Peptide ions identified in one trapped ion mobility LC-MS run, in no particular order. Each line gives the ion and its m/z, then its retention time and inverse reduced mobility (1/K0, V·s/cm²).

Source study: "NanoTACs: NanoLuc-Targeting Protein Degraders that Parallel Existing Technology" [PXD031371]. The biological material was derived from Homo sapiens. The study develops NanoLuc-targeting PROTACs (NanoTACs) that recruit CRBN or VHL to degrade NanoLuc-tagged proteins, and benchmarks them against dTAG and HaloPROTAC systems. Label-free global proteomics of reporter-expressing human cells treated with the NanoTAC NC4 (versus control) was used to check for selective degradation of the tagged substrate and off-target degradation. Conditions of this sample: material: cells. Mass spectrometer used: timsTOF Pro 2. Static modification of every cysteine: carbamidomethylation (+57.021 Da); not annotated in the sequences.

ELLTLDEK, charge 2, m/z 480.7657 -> 1/K0 0.818, RT 59.8 min
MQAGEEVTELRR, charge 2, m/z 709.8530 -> 1/K0 0.983, RT 45.8 min
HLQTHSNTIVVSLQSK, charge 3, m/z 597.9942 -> 1/K0 0.817, RT 47.2 min
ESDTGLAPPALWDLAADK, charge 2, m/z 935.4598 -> 1/K0 1.091, RT 101.1 min
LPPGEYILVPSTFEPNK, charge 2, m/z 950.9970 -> 1/K0 1.119, RT 95.8 min
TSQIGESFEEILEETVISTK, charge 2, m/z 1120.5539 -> 1/K0 1.235, RT 111.9 min
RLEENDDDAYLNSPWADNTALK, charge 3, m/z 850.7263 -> 1/K0 0.934, RT 83.8 min
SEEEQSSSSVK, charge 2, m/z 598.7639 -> 1/K0 0.857, RT 11.4 min
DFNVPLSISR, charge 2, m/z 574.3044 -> 1/K0 0.862, RT 84.8 min
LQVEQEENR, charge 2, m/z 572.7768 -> 1/K0 0.871, RT 34.9 min
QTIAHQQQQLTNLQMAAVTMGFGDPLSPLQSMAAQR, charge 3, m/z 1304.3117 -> 1/K0 1.161, RT 109.0 min
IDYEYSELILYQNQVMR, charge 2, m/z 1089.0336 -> 1/K0 1.198, RT 99.9 min
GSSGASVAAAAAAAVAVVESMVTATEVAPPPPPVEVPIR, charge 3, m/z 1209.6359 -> 1/K0 1.356, RT 118.8 min
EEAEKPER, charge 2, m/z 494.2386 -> 1/K0 0.790, RT 10.9 min
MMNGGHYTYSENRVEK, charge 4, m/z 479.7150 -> 1/K0 0.789, RT 38.8 min
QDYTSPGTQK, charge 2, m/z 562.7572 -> 1/K0 0.837, RT 14.1 min
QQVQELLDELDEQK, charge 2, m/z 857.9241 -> 1/K0 1.044, RT 91.0 min
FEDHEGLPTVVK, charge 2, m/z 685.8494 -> 1/K0 0.946, RT 57.2 min
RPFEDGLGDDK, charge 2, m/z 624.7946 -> 1/K0 0.893, RT 43.2 min
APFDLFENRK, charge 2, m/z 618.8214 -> 1/K0 0.913, RT 69.0 min
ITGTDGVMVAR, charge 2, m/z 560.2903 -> 1/K0 0.857, RT 48.9 min
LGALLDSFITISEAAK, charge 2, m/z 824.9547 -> 1/K0 1.052, RT 108.3 min
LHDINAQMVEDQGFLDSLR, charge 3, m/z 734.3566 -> 1/K0 0.883, RT 94.0 min
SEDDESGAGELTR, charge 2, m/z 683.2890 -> 1/K0 0.908, RT 39.6 min
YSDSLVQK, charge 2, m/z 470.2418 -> 1/K0 0.797, RT 39.0 min
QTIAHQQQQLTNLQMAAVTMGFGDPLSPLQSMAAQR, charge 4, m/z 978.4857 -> 1/K0 1.092, RT 109.0 min
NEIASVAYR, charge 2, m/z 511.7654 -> 1/K0 0.841, RT 46.9 min
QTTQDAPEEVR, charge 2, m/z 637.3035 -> 1/K0 0.883, RT 34.5 min
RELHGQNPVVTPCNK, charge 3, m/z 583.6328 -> 1/K0 0.810, RT 34.6 min
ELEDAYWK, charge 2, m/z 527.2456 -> 1/K0 0.832, RT 61.8 min
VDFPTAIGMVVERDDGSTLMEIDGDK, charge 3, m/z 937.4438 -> 1/K0 0.987, RT 106.5 min
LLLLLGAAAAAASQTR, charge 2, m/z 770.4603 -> 1/K0 1.131, RT 100.1 min
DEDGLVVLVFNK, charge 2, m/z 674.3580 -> 1/K0 0.988, RT 98.9 min
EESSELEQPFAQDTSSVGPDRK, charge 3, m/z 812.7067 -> 1/K0 0.908, RT 65.8 min
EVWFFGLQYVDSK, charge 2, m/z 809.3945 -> 1/K0 1.041, RT 107.0 min
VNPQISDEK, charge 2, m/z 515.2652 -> 1/K0 0.817, RT 33.9 min
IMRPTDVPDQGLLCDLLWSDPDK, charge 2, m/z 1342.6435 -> 1/K0 1.338, RT 106.4 min